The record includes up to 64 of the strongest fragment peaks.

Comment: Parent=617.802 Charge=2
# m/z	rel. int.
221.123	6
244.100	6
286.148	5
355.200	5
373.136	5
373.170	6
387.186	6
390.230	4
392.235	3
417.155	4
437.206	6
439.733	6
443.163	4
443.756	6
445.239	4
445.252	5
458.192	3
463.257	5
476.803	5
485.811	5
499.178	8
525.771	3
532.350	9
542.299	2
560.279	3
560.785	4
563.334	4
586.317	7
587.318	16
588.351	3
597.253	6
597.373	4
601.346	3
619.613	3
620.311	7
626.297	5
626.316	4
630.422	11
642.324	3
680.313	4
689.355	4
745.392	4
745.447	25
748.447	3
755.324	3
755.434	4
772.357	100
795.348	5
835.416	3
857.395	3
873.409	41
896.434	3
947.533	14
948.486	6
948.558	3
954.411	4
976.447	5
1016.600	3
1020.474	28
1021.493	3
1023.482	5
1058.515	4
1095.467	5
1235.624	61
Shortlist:
1. TLFTPDDAAQR	90%
Molecular formula: C53H83N15O19 | Calculated mass: 1233.5990 Da | Explained intensity: 37% | Cleavages seen: 5 of 10 | From protein: C factor cell-cell signaling protein (CCNA_03074, A0A0H3CBC0) | Protein positions: 204-214 | Species: Caulobacter vibrioides | Measured neutral mass: 1233.589 Da | Residues the ladder does not order: T1-L2, P5-D6, A8-R11
Fragment ions: 286.148: y2-NH3, 373.136: int DDAA, 437.206: y8++, 445.252: y4, 463.257: b4, 542.299: b5-H2O, 560.279: y5, 772.357: y7, 873.409: y8, 1020.474: y9

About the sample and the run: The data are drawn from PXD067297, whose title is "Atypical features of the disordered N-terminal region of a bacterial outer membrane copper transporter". Sample: Caulobacter vibrioides NA1000. Conditions of this sample: strain: NA1000; medium: PYE. Enzymatic digestion was performed using trypsin. The instrument was timsTOF Pro.